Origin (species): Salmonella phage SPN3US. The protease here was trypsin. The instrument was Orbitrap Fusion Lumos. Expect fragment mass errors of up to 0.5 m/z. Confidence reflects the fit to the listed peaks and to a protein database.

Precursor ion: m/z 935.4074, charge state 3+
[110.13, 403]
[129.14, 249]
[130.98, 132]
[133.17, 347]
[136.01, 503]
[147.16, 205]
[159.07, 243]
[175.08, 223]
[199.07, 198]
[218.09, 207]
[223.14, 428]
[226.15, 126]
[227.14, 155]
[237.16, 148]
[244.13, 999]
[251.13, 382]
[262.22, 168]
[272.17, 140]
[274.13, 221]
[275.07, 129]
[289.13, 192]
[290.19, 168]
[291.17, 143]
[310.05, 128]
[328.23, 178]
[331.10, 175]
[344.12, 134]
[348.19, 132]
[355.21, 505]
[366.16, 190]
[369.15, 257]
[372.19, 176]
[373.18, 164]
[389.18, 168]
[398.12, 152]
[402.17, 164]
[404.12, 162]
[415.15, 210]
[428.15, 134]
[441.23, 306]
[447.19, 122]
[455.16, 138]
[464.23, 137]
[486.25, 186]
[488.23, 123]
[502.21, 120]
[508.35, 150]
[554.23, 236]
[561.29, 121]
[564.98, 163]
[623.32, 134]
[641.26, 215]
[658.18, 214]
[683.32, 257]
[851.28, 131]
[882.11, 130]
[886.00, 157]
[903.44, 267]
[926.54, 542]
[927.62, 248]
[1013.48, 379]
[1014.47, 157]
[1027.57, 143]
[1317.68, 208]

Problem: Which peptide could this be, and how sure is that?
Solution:
#1 SADQYGDNC(+57.02)EVC(+57.02)GATYSPTELIEPK | very high

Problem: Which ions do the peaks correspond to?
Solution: 244.13 [y2]; 926.54 [y8]; 355.21 [y3-H2O]; 136.01 [imm(Y)]; 1013.48 [y9]; 129.14 [y1-H2O]; 927.62 [y8 isotope]; 159.07 [b2]; 274.13 [b3]; 147.16 [y1]; 486.25 [y4]; 373.18 [y3]; 402.17 [b4]; 1014.47 [y9 isotope]; 227.14 [y2-NH3]; 851.28 [b8]; 226.15 [y2-H2O]

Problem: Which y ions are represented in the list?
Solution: y1, y2, y3, y4, y8 and y9.